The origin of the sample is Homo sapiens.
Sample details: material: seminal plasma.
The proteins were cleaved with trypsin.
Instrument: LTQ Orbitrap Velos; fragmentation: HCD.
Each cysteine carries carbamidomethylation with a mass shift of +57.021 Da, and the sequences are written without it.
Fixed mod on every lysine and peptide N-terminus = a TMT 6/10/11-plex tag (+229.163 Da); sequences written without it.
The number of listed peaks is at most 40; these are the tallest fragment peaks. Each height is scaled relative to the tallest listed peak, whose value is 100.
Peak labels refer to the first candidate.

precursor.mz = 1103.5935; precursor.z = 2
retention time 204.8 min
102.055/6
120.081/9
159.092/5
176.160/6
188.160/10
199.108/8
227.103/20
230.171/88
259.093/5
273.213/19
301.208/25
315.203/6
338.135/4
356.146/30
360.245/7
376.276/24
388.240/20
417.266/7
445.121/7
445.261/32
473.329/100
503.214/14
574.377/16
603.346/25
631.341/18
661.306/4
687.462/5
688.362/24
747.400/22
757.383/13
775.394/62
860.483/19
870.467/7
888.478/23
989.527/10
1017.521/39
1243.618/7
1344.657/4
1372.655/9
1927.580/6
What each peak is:
m/z 376.276: y1+
m/z 473.329: y2+
m/z 574.377: y3+
m/z 687.462: y4+
m/z 301.208: b1+
m/z 388.240: b2+
m/z 445.261: b3+
m/z 631.341: b4+
m/z 688.362: b5+
m/z 775.394: b6+
m/z 888.478: b7+
m/z 1017.521: b8+
m/z 1243.618: b10+
m/z 1372.655: b11+
m/z 757.383: b6-H2O+
m/z 870.467: b7-H2O+
m/z 273.213: a1+
m/z 360.245: a2+
m/z 417.266: a3+
m/z 603.346: a4+
m/z 747.400: a6+
m/z 860.483: a7+
m/z 989.527: a8+
m/z 1344.657: a11+
m/z 199.108: int TP
m/z 227.103: int EP
m/z 259.093: int EE
m/z 338.135: int EPE-H2O
m/z 356.146: int EPE
m/z 503.214: int PEEF
m/z 102.055: imm. E
m/z 120.081: imm. F
m/z 159.092: imm. W
m/z 230.171: cleaved tag
Candidate peptides:
- ASGWGSIEPEEFLTPK (confidence 99%)
Modified residues: only the fixed ones
Molecular formula: C96[13C]8H158N20[15N]2O30
Calculated mass: 2205.1723 Da
Bond coverage: 14 of 15
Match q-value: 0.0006
Source protein: Prostate-specific antigen (KLK3, P07288)
Residues: 154-169
Measured neutral mass: 2205.172 Da
Termini: one end was not made by the enzyme
Residues the ladder does not order: P9-E10